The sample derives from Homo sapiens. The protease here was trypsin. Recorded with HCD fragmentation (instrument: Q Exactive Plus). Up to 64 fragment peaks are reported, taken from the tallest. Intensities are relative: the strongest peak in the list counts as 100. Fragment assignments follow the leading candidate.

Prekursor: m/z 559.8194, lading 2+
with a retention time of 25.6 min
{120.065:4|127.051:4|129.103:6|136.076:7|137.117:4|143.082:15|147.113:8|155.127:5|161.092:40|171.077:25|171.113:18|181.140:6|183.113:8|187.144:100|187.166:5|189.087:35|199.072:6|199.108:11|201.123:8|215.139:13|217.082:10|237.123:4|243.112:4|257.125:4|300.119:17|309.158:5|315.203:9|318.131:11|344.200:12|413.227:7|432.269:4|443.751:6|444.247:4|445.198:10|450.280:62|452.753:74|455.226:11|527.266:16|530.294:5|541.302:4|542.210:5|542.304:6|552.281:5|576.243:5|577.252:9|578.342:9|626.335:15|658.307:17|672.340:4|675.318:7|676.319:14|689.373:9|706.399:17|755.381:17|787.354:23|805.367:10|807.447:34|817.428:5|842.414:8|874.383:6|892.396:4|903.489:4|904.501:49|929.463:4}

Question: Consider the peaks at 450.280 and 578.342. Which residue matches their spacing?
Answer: The gap comes to 128.062. The residue that fits is glutamine (Q), residue mass 128.059.

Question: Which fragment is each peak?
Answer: y_1 +K[Label:13C(6)15N(2)] = 155.13, y_4 +PPT = 450.28, y_5 +Q = 578.34, y_6 +Q = 706.40, y_7 +T = 807.45, y_8 +P = 904.50, y_8(2+) = 452.75, b_2 +TI = 215.14, b_5 +PTQ = 541.30, y_1-H2O = 137.12, y_4-H2O = 432.27, y_6-NH3 = 689.37, y_8-H2O(2+) = 443.75, a_2 = 187.14, internal PT-CO = 171.11, internal PT = 199.11, internal QQ = 257.13, internal PTQQ = 455.23, internal PTQQP = 552.28

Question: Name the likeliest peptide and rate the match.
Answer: TIPTQQPPTK[Label:13C(6)15N(2)]
Estimated probability: 99%

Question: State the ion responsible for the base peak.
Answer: It is a_2 at m/z 187.144: the first 2 residues (TI), charge 1+, minus CO.